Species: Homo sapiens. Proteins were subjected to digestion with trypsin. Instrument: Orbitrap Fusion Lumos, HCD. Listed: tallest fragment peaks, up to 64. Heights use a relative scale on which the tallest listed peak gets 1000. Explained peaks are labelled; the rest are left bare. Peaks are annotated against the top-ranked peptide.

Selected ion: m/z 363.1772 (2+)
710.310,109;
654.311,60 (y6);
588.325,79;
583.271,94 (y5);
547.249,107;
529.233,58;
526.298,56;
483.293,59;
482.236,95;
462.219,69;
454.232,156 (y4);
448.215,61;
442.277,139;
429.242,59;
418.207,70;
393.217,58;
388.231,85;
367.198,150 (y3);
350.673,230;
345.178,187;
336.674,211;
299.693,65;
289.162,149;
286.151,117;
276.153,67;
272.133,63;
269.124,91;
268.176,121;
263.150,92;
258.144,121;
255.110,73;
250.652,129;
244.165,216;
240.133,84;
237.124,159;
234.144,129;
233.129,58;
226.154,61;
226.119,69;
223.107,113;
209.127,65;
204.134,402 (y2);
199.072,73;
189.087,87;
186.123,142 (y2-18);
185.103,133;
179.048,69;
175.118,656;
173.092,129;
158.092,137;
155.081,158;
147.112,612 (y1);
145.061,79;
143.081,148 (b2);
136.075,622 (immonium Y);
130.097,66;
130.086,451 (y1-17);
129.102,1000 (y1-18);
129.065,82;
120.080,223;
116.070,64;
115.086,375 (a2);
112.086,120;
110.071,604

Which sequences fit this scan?
AAESYGK
Probability: 0.99

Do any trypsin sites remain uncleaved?
Missed sites: 0.